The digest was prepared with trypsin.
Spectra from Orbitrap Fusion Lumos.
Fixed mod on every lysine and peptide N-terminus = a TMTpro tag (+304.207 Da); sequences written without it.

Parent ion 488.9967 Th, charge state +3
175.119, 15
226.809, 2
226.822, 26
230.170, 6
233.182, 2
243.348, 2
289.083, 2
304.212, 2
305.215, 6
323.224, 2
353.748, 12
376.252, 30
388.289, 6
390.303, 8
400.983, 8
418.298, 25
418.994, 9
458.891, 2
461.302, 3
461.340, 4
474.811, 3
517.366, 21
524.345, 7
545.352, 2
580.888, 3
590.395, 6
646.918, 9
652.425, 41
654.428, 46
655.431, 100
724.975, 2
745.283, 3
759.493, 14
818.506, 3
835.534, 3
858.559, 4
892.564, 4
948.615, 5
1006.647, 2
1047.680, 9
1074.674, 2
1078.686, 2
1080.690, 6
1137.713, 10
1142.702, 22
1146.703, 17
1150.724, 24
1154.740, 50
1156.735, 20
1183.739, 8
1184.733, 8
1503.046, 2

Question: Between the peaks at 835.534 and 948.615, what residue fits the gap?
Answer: Gap: 113.081 | Match: leucine or isoleucine (L/I) | Residue mass: 113.084

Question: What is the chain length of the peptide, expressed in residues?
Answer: It has 7 residues.

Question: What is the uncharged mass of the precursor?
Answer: Neutral mass: 1463.968 Da; formula: (m/z − 1.00728) × 3.

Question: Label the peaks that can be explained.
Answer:
175.119	y1
304.212	y2++
353.748	y3++
835.534	y4
948.615	y5
474.811	y5++
1047.680	y6
524.345	y6++
418.298	b1
517.366	b2
759.493	b4
858.559	b5
590.395	y2-NH3
818.506	y4-NH3
390.303	a1
305.215	whole tag

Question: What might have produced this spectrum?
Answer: {"IVIEVKR": "high"}

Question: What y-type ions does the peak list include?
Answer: y1, y2, y3, y4, y5 and y6.

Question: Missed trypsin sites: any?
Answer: 1 found, after K6.

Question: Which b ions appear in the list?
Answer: b1, b2, b4 and b5.